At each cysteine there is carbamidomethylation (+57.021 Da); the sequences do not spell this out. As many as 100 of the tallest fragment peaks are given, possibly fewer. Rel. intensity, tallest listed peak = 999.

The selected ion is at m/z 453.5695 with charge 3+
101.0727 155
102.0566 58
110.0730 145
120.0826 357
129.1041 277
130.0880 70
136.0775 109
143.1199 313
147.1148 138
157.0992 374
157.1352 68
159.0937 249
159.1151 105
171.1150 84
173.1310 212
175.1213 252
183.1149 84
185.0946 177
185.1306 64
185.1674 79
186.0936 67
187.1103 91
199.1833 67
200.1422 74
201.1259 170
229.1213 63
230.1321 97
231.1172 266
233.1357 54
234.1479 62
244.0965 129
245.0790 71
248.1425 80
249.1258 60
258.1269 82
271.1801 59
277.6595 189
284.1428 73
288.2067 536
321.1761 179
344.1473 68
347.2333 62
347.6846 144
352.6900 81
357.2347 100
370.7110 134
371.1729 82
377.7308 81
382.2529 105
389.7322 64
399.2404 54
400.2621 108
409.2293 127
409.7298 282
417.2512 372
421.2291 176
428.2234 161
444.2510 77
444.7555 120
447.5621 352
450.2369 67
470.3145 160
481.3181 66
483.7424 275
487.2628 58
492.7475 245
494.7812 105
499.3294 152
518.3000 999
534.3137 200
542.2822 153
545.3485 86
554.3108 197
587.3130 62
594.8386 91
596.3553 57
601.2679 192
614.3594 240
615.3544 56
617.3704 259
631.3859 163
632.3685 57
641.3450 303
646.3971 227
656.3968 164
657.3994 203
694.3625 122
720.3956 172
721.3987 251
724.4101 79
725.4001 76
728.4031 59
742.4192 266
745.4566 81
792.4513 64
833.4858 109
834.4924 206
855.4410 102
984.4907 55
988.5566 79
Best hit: QFVEDVSHELR (0.99)
PTMs: none; Precursor error: +17.7 ppm; Explained intensity: 31%; Observed mass: 1357.687 Da; Stretches of unproven order: Q1-F2
Assignments: 101.0727 a1, 102.0566 immonium E, 110.0730 immonium H, 120.0826 immonium F, 175.1213 y1, 248.1425 a2, 258.1269 b2-18, 271.1801 y2-17, 277.6595 y4(2+), 288.2067 y2, 321.1761 y5(2+), 344.1473 int VED, 370.7110 y6(2+), 399.2404 y3-18, 417.2512 y3, 428.2234 y7(2+), 447.5621 precursor-18(3+), 483.7424 y8-18(2+), 492.7475 y8(2+), 542.2822 y9(2+), 554.3108 y4, 601.2679 b5-18, 641.3450 y5, 855.4410 y7, 984.4907 y8

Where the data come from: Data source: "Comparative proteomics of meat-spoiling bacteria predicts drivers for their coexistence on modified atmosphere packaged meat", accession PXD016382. Proteins were digested with trypsin. Spectra from Q Exactive HF-X, fragmentation method HCD.